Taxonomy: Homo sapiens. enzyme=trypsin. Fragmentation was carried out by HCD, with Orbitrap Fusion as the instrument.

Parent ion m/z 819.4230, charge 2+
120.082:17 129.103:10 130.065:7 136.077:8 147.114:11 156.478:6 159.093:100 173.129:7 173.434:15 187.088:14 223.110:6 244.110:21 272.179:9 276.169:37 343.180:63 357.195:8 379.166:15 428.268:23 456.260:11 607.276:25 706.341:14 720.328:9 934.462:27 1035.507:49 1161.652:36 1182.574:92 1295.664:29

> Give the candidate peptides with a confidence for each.
#1 VGWIFTDLVSEDTR, probability 0.99

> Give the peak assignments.
* 120.082 = imm F
* 129.103 = a2
* 159.093 = imm W
* 244.110 = int. GW
* 276.169 = y2
* 343.180 = b3
* 357.195 = int. GWI
* 428.268 = a4
* 456.260 = b4
* 607.276 = y5
* 706.341 = y6
* 934.462 = y8
* 1035.507 = y9
* 1182.574 = y10
* 1295.664 = y11

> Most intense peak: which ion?
Ion: imm W. m/z: 159.093. Corresponds to the immonium ion of tryptophan.

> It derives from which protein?
Nuclear protein localization protein 4 homolog (NPLOC4, Q8TAT6), residues 308 to 321.

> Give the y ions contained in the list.
y2, y5, y6, y8, y9, y10 and y11.

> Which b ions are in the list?
b3 and b4.